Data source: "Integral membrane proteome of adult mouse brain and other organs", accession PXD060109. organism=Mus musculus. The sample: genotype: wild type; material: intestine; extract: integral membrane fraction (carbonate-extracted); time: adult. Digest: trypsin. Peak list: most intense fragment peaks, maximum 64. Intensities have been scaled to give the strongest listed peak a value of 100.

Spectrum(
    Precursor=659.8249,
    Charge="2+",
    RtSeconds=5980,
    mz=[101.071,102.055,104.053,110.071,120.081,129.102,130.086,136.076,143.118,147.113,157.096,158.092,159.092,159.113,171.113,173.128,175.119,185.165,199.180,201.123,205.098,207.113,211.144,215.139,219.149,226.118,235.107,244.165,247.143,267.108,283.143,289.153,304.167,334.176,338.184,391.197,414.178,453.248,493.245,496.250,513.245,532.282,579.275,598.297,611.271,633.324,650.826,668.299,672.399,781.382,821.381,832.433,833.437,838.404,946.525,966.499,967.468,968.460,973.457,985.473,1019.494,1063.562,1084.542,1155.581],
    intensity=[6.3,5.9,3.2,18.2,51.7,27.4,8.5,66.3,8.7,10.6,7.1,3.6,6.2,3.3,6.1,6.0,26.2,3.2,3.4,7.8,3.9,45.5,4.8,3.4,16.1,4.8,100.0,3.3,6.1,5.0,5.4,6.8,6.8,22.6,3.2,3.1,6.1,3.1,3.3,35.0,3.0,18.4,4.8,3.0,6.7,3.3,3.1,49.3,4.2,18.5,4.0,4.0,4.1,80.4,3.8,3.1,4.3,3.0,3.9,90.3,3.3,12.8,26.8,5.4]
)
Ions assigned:
ion	m/z
y1	175.119
y2	338.184
y4	496.250
y6	668.299
y7	781.382
y7++	391.197
y8	838.404
y9	985.473
y9++	493.245
y10	1084.542
y11	1155.581
b2	235.107
b3	334.176
y1-NH3	158.092
y8-NH3	821.381
y9-H2O	967.468
a2	207.113
p-H2O++	650.826
internal-AV-CO	143.118
internal-AV	171.113
internal-FG	205.098
internal-VF-CO	219.149
internal-VF	247.143
internal-VFG	304.167
imm F	120.081
imm Y	136.076
Possible identities:
1) YAVFGLGDSAYR | 99%
Modifications: none
Formula: C61H87N15O18
Calculated mass: 1317.6354 Da
Error: -0.1 ppm
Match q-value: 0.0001
Observed mass: 1317.635 Da
Residues the ladder does not order: G7-D8, S9-A10